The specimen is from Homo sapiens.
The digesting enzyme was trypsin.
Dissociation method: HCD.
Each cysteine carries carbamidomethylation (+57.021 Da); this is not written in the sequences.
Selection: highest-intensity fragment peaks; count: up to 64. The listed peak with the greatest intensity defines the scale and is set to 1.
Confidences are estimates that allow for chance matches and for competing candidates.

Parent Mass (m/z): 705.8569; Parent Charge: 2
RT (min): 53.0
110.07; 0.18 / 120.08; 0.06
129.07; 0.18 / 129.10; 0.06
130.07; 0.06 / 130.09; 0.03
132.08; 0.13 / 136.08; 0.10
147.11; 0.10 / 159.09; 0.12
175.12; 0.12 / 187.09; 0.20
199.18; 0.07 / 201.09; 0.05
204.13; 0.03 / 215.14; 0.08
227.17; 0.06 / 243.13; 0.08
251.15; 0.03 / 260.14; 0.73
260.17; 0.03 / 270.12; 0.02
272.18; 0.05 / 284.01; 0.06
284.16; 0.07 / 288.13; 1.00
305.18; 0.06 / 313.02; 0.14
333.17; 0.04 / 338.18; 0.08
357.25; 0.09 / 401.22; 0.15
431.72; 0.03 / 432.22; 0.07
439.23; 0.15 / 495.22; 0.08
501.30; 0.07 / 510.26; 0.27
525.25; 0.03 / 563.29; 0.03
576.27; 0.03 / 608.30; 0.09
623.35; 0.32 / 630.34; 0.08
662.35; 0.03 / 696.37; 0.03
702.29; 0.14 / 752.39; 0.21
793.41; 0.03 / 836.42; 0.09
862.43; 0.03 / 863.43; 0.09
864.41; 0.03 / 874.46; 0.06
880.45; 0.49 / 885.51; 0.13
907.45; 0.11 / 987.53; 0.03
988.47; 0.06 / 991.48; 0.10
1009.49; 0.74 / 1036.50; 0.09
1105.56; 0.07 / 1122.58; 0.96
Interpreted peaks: 1122.58 -> y9+ | 1009.49 -> y8+ | 880.45 -> y7+ | 623.35 -> y5+ | 510.26 -> y4+ | 752.39 -> y6+ | 439.23 -> y3+ | 175.12 -> y1+ | 991.48 -> y8-H2O+ | 136.08 -> imm. Y | 863.43 -> y7-NH3+ | 338.18 -> y2+ | 243.13 -> internal-LE | 215.14 -> internal-LE-CO | 431.72 -> y7-H2O++ | 862.43 -> y7-H2O+
Candidate sequences:
1) MR(+0.98)LEQEIATYR | 98%
Modified residues: citrullination on R2
Formula: C60H99N17O20S
Monoisotopic mass: 1409.6973 Da
Taxon: Homo sapiens
Order not fixed by the main ion series: M1-R2